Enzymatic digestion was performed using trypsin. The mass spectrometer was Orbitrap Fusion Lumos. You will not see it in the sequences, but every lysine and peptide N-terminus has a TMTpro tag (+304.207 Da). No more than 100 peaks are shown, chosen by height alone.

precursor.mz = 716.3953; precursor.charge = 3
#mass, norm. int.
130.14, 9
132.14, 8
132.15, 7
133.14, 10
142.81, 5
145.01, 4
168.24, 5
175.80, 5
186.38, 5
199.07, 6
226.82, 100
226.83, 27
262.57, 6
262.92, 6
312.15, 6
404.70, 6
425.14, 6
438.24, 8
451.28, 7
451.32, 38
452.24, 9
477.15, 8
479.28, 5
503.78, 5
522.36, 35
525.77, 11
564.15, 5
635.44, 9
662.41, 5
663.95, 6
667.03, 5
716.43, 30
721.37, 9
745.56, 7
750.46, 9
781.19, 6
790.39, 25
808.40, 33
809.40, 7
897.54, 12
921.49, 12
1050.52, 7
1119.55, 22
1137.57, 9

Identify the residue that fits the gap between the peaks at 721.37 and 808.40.
A gap of 87.03 fits serine (S), residue mass 87.03.

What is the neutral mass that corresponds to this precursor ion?
Subtract 1.00728 from the m/z and multiply the result by 3: 2146.164 Da.

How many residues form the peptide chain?
The peptide is 14 residues long.

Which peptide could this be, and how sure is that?
SVDDSIESIFDLAK (prob. 99%)

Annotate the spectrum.
mz,ion
130.14,reporter
132.14,reporter
132.15,reporter
133.14,reporter
451.32,y1
522.36,y2
635.44,y3
721.37,b4
750.46,y4
790.39,b5-H2O
808.40,b5
809.40,b5 M+1
897.54,y5
921.49,b6
1050.52,b7
1119.55,b8-H2O
1137.57,b8

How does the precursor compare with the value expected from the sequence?
From the calculated m/z, 716.3958, an error of -0.6 ppm follows.